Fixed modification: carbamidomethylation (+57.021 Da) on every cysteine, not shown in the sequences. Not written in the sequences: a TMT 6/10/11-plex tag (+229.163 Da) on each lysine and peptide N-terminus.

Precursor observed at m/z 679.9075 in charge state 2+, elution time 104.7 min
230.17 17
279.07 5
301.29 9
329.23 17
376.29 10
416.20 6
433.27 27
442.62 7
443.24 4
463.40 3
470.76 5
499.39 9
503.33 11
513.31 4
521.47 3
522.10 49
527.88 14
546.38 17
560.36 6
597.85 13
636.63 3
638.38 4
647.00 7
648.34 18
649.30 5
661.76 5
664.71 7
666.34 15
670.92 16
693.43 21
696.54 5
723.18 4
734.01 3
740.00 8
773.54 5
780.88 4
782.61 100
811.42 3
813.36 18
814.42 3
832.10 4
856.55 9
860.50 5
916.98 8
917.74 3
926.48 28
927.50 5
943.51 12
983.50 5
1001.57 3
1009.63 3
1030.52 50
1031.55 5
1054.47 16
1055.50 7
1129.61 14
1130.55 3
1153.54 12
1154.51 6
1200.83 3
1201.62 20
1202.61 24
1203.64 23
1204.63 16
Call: VSSYFLGK (confidence 99%)
Mods: only the fixed ones | Molecular formula: C59[13C]8H105N11[15N]2O16 | Calculated mass: 1357.8011 Da | Matched intensity: 39% | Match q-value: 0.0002 | Species: Homo sapiens | Measured neutral mass: 1357.800 Da | Order not shown by the fragments: none
Peaks accounted for: 376.29 [y1 +K]; 433.27 [y2 +G]; 546.38 [y3 +L]; 693.43 [y4 +F]; 856.55 [y5 +Y]; 943.51 [y6 +S]; 1030.52 [y7 +S]; 329.23 [b1 +V]; 503.33 [b3 +SS]; 666.34 [b4 +Y]; 813.36 [b5 +F]; 926.48 [b6 +L]; 983.50 [b7 +G]; 648.34 [b4-H2O]; 301.29 [a1]; 638.38 [a4]; 670.92 [prec-H2O²⁺]; 649.30 [b4-H2O+i]; 814.42 [b5+i]; 927.50 [b6+i]; 1031.55 [y7+i]

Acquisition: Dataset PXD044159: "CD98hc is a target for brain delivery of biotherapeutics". Material from Homo sapiens was analysed. Brain capillaries lysed in DDM buffer, sonicated, reduced/alkylated, TCA-precipitated, LysC/trypsin digested, TMT 10-plex labelled, pooled, high-pH reversed-phase fractionated into 8 fractions; LC-MS2/MS3 on Orbitrap Fusion. The protein sample was treated with trypsin for digestion. Instrument: Orbitrap Fusion; fragmentation: CID. Fragment m/z values are accurate only to about 0.5.